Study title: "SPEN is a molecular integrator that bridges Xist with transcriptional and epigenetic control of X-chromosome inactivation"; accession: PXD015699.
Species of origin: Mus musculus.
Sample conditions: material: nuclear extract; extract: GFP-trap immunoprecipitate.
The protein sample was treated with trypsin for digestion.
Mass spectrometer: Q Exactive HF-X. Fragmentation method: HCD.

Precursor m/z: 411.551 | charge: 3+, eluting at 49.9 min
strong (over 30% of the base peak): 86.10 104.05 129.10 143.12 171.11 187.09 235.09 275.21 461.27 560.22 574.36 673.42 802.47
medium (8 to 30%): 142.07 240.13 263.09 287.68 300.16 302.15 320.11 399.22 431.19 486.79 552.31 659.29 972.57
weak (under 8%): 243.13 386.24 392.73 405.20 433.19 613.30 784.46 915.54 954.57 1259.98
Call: ELVDDSITNVK 90%
Mods: none
Molecular formula: C52H89N13O21
Calculated mass: 1231.6296 Da
Matched intensity: 35%
Backbone bonds with an ion: 3 of 10
Protein: Protein-L-isoaspartate(D-aspartate) O-methyltransferase (Pcmt1, P23506)
Protein positions: 114-124
Protein's organism: Mus musculus
Neutral mass: 1231.631 Da
Stretches of unproven order: E1-L2, V3-S6, T8-K11
Annotated peaks: 86.10 is Imm-L/I, 129.10 is y1-H2O, 243.13 is b2, 287.68 is y5(2+), 461.27 is y4, 574.36 is y5, 659.29 is b6
Another precursor seems to contribute: MMGLEVLGEKK (3+), giving 263.09 is b2, 275.21 is y2, 320.11 is b3, 433.19 is b4, 673.42 is y6, 802.47 is y7, 972.57 is y9